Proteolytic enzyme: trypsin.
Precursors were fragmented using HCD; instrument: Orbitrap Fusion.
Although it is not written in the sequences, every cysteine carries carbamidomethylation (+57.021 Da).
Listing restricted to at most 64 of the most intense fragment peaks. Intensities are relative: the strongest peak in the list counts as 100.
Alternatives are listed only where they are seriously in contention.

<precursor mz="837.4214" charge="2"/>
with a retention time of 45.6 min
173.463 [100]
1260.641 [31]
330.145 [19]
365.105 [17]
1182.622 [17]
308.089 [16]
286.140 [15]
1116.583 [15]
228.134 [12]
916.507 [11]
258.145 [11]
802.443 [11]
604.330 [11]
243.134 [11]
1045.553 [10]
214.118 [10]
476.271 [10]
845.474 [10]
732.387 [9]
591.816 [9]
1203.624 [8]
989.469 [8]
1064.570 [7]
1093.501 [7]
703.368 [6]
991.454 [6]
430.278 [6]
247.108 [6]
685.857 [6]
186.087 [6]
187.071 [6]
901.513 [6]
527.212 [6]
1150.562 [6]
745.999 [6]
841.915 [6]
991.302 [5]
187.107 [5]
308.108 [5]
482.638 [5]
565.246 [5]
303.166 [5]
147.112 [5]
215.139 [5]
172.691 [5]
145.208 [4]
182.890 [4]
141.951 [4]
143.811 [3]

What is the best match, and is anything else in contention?
ADVQGSAEALQQSLEK
Chance of being right: 99%

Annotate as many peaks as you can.
147.112  y1
187.071  b2
258.145  a3
286.140  b3
476.271  y4
604.330  y5
685.857  y13-18^2
732.387  y6
845.474  y7
916.507  y8
1045.553  y9
1116.583  y10
1203.624  y11
1260.641  y12

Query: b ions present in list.
b2 and b3.